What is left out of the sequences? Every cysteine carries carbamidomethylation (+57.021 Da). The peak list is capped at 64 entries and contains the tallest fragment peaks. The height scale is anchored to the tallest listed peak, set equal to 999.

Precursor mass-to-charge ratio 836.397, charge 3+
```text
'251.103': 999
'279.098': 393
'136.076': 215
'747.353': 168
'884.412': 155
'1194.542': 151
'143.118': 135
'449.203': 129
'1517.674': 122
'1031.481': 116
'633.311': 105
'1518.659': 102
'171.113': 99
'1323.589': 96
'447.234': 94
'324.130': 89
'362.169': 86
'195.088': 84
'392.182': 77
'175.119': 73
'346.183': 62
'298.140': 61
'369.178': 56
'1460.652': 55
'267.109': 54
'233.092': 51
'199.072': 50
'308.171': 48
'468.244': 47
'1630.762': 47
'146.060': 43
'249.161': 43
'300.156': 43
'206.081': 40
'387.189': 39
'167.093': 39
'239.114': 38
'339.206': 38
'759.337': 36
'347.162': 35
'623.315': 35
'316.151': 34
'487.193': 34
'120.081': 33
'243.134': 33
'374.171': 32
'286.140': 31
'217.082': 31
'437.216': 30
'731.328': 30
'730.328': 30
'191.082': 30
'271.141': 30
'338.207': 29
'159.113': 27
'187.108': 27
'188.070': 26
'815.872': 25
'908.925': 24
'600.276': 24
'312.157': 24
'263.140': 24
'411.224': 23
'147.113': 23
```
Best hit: DYLGIESVIGHEYFHNWTGNR
Probability correct: 99%
Other possibilities: none in contention
Modified residues: none; Elemental formula: C114H159N31O34; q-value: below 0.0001; Protein match: Aminopeptidase N (pepN, B4EVC1); Location: 287-307; Organism: Proteus mirabilis; Residues whose order the peaks leave open: D1-Y2, I5-E6, S7-V8, G19-N20
Annotation:
251.103 → a2
279.098 → b2
136.076 → Imm-Y
747.353 → y6
884.412 → y7
1194.542 → y9
143.118 → int LG-CO
449.203 → b4
1517.674 → y12
1031.481 → y8
633.311 → y5
171.113 → int LG
1323.589 → y10
447.234 → y4
324.130 → int GHE
195.088 → int GH
392.182 → b3
175.119 → y1
346.183 → y3
298.140 → int ESV-H2O
1460.652 → y11
267.109 → int HE
199.072 → int ES-H2O
308.171 → int IGH
1630.762 → y13
300.156 → int GIE
387.189 → int GIES
167.093 → int GH-CO
239.114 → int HE-CO
759.337 → y12 2+
316.151 → int ESV
487.193 → int GHEY
120.081 → Imm-F
243.134 → int IE
374.171 → b3-H2O
217.082 → int ES
437.216 → int IGHE
730.328 → y6-NH3
159.113 → int SV-CO
187.108 → int SV
815.872 → y13 2+
908.925 → y15 2+

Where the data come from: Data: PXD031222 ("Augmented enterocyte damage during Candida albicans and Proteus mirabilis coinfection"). Species in the dataset: Candida albicans and Proteus mirabilis HI4320. The protease here was trypsin. Data acquired on Q Exactive HF.